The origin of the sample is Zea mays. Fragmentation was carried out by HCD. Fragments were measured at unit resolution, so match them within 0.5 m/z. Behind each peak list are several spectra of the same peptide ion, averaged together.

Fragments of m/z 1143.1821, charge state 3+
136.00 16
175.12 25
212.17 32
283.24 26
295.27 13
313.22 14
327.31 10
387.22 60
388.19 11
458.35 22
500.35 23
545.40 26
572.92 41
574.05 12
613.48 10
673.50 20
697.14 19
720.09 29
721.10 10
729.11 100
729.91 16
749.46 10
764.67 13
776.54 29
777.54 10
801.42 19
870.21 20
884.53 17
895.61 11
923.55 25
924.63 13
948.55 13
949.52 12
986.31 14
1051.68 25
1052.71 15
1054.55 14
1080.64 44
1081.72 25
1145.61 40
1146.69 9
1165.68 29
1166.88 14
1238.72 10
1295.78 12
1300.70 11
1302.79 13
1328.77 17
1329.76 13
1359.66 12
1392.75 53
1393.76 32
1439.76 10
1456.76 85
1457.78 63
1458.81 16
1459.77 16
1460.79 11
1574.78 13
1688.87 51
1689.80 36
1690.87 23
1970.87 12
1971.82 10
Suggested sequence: VREDLYFQNYMN[Deamidated]DPNAPGGTPVM[Oxidation]QQSAPDR
Match confidence: 0.60
Also possible: VREDLYFQN[Deamidated]YMNDPNAPGGTPVM[Oxidation]QQSAPDR (confidence 0.15); VREDLYFQNYMNDPN[Deamidated]APGGTPVM[Oxidation]QQSAPDR (confidence 0.15); VREDLYFQ[Deamidated]NYMNDPNAPGGTPVM[Oxidation]QQSAPDR (confidence 0.10)
Peaks accounted for under the best match: 175.12 y1; 387.22 y3; 388.19 y3 iso1; 458.35 y4; 500.35 b4; 545.40 y5; 572.92 y10²⁺; 613.48 b5; 673.50 y6; 729.11 y14²⁺; 764.67 y15²⁺; 776.54 b6; 777.54 b6 iso1; 801.42 y7; 870.21 y17²⁺; 895.61 a7; 923.55 b7; 924.63 b7 iso1; 948.55 y8; 1051.68 b8; 1052.71 b8 iso1; 1054.55 b18-H2O²⁺; 1165.68 b9; 1166.88 b9 iso1; 1300.70 a10; 1302.79 y12; 1328.77 b10; 1329.76 b10 iso1; 1359.66 y13; 1439.76 y14-NH3; 1456.76 y14; 1457.78 y14 iso1; 1574.78 b12